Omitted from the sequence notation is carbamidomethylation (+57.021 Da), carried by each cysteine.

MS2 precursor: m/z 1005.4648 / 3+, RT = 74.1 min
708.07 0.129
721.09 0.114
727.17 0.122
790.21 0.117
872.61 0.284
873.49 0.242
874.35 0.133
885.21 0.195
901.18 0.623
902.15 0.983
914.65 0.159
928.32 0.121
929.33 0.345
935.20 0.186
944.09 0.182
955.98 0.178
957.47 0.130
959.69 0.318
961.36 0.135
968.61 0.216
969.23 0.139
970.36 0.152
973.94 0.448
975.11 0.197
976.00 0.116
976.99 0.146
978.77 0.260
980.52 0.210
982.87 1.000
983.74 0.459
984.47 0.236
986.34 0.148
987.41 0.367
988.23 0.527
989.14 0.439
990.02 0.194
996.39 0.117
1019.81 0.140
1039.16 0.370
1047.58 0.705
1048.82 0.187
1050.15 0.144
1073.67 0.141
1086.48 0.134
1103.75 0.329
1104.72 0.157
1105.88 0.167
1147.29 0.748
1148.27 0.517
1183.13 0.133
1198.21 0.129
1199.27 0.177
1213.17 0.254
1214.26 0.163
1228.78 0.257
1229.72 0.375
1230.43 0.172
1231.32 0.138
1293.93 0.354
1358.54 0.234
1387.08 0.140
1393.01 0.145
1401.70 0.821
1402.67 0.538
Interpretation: VISEEYSLEYGTDIMEMHVGAVEAGER, probability 90%
Modifications: none
Precursor error: +1.3 ppm
Matched intensity: 24%
Bonds covered: 6 of 26
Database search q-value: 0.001
Peak identities: y18(2+) (982.87), y25(2+) (1401.70), y21(2+) (1147.29), y19(2+) (1047.58), y17(2+) (901.18), y23(2+) (1293.93)

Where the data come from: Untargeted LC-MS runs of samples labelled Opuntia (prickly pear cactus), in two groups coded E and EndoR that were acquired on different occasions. Digestion: trypsin. Peptides were fragmented with CID. Fragments were measured at unit resolution, so match them within 0.5 m/z.